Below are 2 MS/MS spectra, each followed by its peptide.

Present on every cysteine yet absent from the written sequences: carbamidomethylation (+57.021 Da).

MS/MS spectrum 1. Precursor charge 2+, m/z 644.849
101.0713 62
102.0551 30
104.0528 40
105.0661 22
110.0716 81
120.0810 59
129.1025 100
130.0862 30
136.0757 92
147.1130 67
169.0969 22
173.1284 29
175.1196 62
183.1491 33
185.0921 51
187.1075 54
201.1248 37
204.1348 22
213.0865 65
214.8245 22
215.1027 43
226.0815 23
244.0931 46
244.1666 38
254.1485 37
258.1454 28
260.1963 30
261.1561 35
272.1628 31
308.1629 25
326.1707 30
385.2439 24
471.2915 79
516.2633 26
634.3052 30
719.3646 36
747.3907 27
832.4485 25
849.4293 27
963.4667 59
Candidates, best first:
1. VSANEGFIPINK (confidence 0.90)
Fragment annotation:
mz,ion
102.0551,E immonium
120.0810,F immonium
129.1025,y1-18
130.0862,y1-17
147.1130,y1
169.0969,b2-18
187.1075,b2
258.1454,b3
261.1561,y2
471.2915,y4

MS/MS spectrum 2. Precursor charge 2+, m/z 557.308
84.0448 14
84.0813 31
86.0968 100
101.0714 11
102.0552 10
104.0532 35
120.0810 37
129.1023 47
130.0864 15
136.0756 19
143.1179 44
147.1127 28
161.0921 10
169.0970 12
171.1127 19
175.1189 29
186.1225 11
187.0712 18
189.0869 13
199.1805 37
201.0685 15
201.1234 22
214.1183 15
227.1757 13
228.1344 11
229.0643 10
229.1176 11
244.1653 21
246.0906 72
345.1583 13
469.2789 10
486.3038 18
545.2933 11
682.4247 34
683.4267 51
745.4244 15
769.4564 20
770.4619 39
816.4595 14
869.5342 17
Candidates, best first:
1. MNVSPVPTLR (confidence 0.99)
Fragment annotation:
mz,ion
86.0968,L/I immonium
104.0532,M immonium
175.1189,y1
229.0643,b2-17
246.0906,b2
345.1583,b3
469.2789,y4-17
486.3038,y4
682.4247,y6
769.4564,y7

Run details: Species listed for the study: Bos taurus and Mus musculus. The proteins had been digested by trypsin. Run on Q Exactive HF, fragmented with HCD.